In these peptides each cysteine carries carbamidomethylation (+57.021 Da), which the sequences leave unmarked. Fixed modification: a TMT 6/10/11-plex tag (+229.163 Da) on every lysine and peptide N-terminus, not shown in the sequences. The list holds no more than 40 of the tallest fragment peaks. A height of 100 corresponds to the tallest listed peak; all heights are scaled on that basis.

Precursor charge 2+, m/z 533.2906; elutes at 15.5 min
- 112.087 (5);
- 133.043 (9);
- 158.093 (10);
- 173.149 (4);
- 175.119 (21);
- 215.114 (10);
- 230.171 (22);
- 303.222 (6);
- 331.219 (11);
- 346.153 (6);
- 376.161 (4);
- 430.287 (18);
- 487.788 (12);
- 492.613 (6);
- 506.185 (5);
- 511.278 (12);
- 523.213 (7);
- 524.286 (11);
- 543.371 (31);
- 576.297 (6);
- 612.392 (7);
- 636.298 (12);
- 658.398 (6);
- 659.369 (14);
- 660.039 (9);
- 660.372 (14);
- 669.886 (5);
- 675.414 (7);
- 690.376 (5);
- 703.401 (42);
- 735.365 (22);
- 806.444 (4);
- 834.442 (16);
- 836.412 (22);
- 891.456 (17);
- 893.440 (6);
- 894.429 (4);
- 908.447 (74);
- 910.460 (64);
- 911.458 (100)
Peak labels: b4 (703.401) | b3 (543.371) | y6 (735.365) | cleaved tag (230.171) | y1 (175.119) | b2 (430.287) | b6 (891.456) | b5 (834.442) | y5 (636.298) | prec-H2O++ (524.286) | b1 (331.219) | y2-NH3 (215.114) | y1-NH3 (158.093) | immonium C(cam) (133.043) | y4 (523.213) | y3-NH3 (346.153) | a1 (303.222) | immonium R-NH3 (112.087) | y4-NH3 (506.185) | a5 (806.444)
Suggested sequence: TVLCMGR
Chance of being right: 99%
Close rivals: none in contention
Modifications: only the fixed ones; Calculated monoisotopic mass: 1064.5674 Da; Precursor error: -0.7 ppm; Intensity explained: 43%; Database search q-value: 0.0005; Taxon: Chlamydomonas reinhardtii

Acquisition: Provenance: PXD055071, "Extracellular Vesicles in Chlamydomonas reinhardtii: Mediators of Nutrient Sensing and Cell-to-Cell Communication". The specimen is from Chlamydomonas reinhardtii. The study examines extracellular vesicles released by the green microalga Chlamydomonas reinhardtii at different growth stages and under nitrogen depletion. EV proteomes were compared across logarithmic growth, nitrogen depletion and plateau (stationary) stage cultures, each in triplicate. Experimental condition: material: extracellular vesicles from culture medium. Peptides were produced with trypsin as the protease. MS instrument: Orbitrap Fusion | fragmentation: HCD.